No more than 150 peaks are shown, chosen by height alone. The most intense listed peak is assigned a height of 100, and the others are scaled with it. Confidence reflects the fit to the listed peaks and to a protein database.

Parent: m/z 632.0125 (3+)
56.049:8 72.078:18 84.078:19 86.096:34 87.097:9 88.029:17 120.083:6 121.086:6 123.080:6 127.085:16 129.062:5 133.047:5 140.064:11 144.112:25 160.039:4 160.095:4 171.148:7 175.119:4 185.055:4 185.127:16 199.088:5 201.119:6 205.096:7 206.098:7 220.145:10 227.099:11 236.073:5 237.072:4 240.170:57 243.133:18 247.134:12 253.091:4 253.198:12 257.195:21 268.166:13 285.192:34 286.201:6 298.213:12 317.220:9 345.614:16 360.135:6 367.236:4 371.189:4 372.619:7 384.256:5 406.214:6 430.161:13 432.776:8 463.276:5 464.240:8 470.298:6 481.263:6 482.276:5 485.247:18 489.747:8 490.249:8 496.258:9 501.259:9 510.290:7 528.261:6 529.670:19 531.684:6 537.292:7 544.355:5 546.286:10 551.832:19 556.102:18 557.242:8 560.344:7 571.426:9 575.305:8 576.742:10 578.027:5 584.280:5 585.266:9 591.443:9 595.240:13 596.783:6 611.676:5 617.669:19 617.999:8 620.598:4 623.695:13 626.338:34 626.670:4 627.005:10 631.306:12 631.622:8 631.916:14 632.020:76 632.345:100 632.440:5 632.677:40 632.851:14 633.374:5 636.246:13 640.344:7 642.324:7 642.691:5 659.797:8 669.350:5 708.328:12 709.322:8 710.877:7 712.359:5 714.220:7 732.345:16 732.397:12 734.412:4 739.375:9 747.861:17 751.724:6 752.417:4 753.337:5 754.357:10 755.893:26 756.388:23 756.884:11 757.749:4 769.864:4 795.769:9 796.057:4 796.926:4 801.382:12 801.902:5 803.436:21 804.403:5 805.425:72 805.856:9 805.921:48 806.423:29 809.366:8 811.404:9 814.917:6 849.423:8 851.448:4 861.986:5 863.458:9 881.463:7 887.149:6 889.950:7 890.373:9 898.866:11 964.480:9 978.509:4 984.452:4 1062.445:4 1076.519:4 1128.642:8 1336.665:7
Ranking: none found
Neutral mass: 1893.016 Da

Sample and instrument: Origin (species): Morus alba. The sample: material: suspension culture cells; extract: total protein, phenol extraction, tryptic digest. Digest: trypsin. Spectra were acquired by CID fragmentation; the instrument was 6550 iFunnel Q-TOF LC/MS.